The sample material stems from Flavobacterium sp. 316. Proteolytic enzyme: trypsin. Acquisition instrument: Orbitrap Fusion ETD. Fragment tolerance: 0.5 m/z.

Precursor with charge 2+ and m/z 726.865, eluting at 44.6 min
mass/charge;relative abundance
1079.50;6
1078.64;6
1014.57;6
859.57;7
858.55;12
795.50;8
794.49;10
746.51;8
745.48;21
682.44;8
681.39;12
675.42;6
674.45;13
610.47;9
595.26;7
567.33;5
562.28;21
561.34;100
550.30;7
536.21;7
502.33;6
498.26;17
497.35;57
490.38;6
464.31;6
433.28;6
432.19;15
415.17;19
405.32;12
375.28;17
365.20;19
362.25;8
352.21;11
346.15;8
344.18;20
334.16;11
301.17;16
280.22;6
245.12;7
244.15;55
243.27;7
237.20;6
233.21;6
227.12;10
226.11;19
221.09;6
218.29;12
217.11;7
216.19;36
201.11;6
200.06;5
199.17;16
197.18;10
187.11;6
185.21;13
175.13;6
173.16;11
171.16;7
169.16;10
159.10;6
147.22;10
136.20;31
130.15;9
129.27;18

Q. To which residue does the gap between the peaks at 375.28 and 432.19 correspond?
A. Observed difference: 56.91. Matching residue: glycine (G). Residue mass: 57.02.

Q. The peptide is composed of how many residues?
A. The peptide has 13 residues.

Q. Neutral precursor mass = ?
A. The expression (m/z − 1.00728) × 2 evaluates to 1451.715 Da.

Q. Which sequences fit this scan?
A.
#1 NEMGYIAIPVM[+15.9949]AK (99%)

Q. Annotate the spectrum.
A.
y5	561.34
b2	244.15
a2	216.19
imm. Y	136.20
y5 M+1	562.28
y7	745.48
b4-NH3	415.17
y3	365.20
b2-H2O	226.11
b3	375.28
b4	432.19
y6	674.45
y8	858.55
y2	218.29
y1	147.22
y7 M+1	746.51
b5	595.26
y8 M+1	859.57
y2-NH3	201.11
y6 M+1	675.42
b4 M+1	433.28
y4	464.31
y10	1078.64
a5	567.33

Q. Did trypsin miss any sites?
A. None were missed.

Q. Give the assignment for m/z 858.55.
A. The peak at m/z 858.55 is y8: the last 8 residues (IAIPVMAK), charge 1+.

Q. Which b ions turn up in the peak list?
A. b2, b3, b4 and b5.